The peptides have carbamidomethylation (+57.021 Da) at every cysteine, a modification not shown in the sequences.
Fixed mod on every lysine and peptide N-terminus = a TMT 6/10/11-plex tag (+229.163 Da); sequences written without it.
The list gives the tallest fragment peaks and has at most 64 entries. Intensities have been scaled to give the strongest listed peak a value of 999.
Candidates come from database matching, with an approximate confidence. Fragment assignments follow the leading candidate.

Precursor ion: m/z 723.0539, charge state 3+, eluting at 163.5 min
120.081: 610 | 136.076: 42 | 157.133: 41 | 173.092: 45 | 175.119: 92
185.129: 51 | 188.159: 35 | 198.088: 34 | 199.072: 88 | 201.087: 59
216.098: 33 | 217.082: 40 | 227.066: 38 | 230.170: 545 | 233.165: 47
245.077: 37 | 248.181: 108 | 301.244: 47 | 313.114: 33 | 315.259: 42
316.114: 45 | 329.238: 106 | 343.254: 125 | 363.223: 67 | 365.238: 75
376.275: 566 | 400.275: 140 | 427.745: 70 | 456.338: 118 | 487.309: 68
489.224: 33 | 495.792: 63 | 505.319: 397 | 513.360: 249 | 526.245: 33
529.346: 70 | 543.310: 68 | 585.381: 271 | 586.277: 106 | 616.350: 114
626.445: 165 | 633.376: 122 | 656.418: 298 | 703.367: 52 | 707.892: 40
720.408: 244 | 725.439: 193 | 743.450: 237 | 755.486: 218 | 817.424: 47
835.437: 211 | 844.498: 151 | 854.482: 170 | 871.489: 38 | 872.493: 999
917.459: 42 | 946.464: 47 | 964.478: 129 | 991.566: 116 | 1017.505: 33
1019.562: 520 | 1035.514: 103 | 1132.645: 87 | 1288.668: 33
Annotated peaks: y1 +K = 376.28 | y2 +E = 505.32 | y3 +Q = 633.38 | y4 +S = 720.41 | y5 +D = 835.44 | y6 +E = 964.48 | y7 +A = 1035.51 | b1 +L = 343.25 | b2 +L = 456.34 | b3 +E = 585.38 | b4 +A = 656.42 | b5 +S = 743.45 | b6 +E = 872.49 | b7 +F = 1019.56 | b8 +L = 1132.65 | y2-H2O = 487.31 | y3-NH3 = 616.35 | y5-H2O = 817.42 | y6-H2O = 946.46 | y7-H2O = 1017.51 | b5-H2O = 725.44 | b6-H2O = 854.48 | a1 = 315.26 | a6 = 844.50 | a7 = 991.57 | internal LA-CO = 157.13 | internal EA-CO = 173.09 | internal LA = 185.13 | internal SQ-H2O = 198.09 | internal SE-H2O = 199.07 | internal EA = 201.09 | internal SQ = 216.10 | internal SE = 217.08 | internal ED-H2O = 227.07 | internal ED = 245.08 | internal AED = 316.11 | immonium F = 120.08 | tag ion = 230.17
Rank 1: LLEASEFLAEDSQEK, probability 0.99
Molecular formula: C90[13C]8H157N19[15N]2O33
Precursor mass error: -2.9 ppm
Matched intensity: 77%
Backbone bonds with an ion: 14 of 14
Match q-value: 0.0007
Termini: one end was not made by the enzyme
Order taken from the database: none

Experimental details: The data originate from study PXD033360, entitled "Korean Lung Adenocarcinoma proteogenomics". Sample organism: Homo sapiens. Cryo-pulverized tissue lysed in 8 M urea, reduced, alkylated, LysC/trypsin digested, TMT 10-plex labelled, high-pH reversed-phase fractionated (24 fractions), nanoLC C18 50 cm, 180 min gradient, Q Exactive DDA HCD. Recorded for this sample: material: lung tissue; clinical group: never-smoker lung adenocarcinoma without EGFR or ALK alteration; extract: tryptic peptides, high-pH reversed-phase fraction, global proteome; fraction: 5. Enzyme: trypsin. Instrument and fragmentation method: Q Exactive, HCD.